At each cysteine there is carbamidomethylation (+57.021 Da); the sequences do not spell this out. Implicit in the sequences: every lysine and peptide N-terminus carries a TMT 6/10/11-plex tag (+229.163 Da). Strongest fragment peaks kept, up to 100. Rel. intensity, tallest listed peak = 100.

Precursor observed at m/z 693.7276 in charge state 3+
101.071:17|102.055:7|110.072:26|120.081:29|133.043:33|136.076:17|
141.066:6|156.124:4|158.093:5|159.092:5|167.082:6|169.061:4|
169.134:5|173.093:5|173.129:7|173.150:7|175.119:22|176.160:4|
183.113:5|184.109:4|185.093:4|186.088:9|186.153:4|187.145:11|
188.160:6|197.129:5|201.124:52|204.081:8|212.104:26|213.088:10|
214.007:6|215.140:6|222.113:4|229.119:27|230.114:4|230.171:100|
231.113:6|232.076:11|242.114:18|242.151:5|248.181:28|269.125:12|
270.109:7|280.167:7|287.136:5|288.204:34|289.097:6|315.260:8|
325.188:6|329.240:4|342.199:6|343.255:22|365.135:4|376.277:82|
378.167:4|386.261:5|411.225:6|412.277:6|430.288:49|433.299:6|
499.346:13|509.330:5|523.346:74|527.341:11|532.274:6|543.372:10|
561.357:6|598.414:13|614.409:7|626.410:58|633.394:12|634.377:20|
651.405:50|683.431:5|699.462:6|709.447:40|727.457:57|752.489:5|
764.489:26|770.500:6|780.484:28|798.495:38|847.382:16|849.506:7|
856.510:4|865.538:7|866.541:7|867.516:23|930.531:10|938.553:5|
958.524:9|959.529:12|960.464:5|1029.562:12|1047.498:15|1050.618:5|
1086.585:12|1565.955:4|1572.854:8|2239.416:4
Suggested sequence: LSPVTACAGQTLQFK (confidence 99%)
Modified residues: only the fixed ones
Formula: C87[13C]8H157N21[15N]2O26S
Calculated mass: 2078.1600 Da
Cleavages seen: 14 of 14
Source protein: NHL repeat-containing protein 2 (NHLRC2, Q8NBF2)
Position in protein: 603-617
Residues whose order the peaks leave open: none
Assigned peaks: 230.171 intact tag; 376.277 y1; 523.346 y2; 626.410 b4; 727.457 b5; 201.124 internal VT; 651.405 y3; 430.288 b2; 709.447 b5-H2O; 798.495 b6; 133.043 immonium C(cam); 120.081 immonium F; 780.484 b6-H2O; 764.489 y4; 212.104 internal QT-H2O; 343.255 b1; 634.377 y3-NH3; 101.071 immonium Q; 598.414 a4; 499.346 a3; 1029.562 b8; 633.394 y3-H2O; 269.125 internal GQT-H2O; 1086.585 b9; 187.145 internal TL-CO; 527.341 b3; 232.076 internal AC; 930.531 a7; 958.524 b7; 186.088 internal GQ; 315.260 a1; 204.081 internal AC-CO; 866.541 y5 iso1; 173.129 internal VT-CO; 865.538 y5; 699.462 a5; 770.500 a6; 167.082 internal SP-H2O; 289.097 internal CAG; 215.140 internal TL; 412.277 b2-H2O; 183.113 internal VT-H2O; 197.129 internal PV; 169.134 internal PV-CO; 509.330 b3-H2O; 242.151 internal LQ; 287.136 internal GQT; 158.093 internal GQ-CO; 1050.618 y7; 173.093 internal TA; 185.093 internal SP; 230.114 internal QT

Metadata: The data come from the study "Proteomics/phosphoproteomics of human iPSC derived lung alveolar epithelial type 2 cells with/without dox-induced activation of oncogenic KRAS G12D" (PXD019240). Material from Homo sapiens was analysed. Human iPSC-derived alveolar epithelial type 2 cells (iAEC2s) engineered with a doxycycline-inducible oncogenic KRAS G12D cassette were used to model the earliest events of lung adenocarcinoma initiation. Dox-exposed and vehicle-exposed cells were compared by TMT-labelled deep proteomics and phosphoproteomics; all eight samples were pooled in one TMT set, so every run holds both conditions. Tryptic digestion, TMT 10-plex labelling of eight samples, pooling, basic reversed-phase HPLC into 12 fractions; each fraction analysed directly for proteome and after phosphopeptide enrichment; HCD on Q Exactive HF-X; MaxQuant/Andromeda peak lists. The sample: strain: iPSC line with NKX2-1 GFP and SFTPC tdTomato reporters; material: iPSC-derived alveolar epithelial type 2 cells; genotype: doxycycline-inducible KRAS G12D in AAVS1; extract: whole proteome; tmt mix: doxycycline vs vehicle. The digestion used trypsin. Measured on Q Exactive HF-X. The software merged each recognised isotope cluster into one peak at charge 1.